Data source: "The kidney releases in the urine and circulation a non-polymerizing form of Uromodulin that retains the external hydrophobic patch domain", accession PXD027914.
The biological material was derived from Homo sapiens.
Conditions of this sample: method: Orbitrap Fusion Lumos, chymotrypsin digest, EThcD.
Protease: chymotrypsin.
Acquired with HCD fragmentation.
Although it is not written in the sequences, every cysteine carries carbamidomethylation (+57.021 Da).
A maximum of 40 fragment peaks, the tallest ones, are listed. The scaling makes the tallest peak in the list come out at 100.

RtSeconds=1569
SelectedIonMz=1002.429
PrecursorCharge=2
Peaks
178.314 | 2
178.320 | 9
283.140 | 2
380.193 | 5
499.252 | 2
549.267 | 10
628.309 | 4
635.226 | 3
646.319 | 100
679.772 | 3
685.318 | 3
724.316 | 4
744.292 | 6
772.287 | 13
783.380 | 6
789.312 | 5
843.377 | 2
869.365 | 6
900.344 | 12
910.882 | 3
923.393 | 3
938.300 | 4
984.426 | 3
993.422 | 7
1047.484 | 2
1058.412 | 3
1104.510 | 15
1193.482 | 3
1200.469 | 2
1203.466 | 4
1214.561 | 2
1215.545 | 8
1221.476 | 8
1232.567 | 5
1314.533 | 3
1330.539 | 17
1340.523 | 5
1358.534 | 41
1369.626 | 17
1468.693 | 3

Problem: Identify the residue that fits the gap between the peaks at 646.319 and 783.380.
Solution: The observed gap, 137.061, agrees with the residue mass of histidine (H), 137.059.

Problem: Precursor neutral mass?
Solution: That works out to 2002.843 Da: (m/z − 1.00728) × 2.

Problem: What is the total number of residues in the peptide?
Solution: The peptide is 18 residues long.

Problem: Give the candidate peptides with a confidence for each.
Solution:
  ASCGCVHQGTYHPPGQTF - firm, 99%

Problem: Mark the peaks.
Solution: internal-PGQ (283.140); internal-PPGQ (380.193); y5 (549.267); y6-H2O (628.309); b6 (635.226); y6 (646.319); b12^2+ (679.772); y12^2+ (685.318); a7 (744.292); b7 (772.287); y7 (783.380); y15^2+ (843.377); b16^2+ (869.365); b8 (900.344); b17-H2O^2+ (910.882); y16^2+ (923.393); parent-H2O^2+ (993.422); y9 (1047.484); b10 (1058.412); y10 (1104.510); a11 (1193.482); b11-H2O (1203.466); y11-H2O (1214.561); y11-NH3 (1215.545); b11 (1221.476); y11 (1232.567); a12 (1330.539); b12-H2O (1340.523); b12 (1358.534); y12 (1369.626); y13 (1468.693)

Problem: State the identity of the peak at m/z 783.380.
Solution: m/z 783.380 = y7; the last 7 residues (HPPGQTF), charge 1+.

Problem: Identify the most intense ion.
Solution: Peak at m/z 646.319, assigned y6: the last 6 residues (PPGQTF), charge 1+.

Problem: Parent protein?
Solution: IgGFc-binding protein (FCGBP, Q9Y6R7), residues 1187 to 1204.

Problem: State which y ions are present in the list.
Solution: y5, y6, y7, y9, y10, y11, y12, y13, y15 and y16.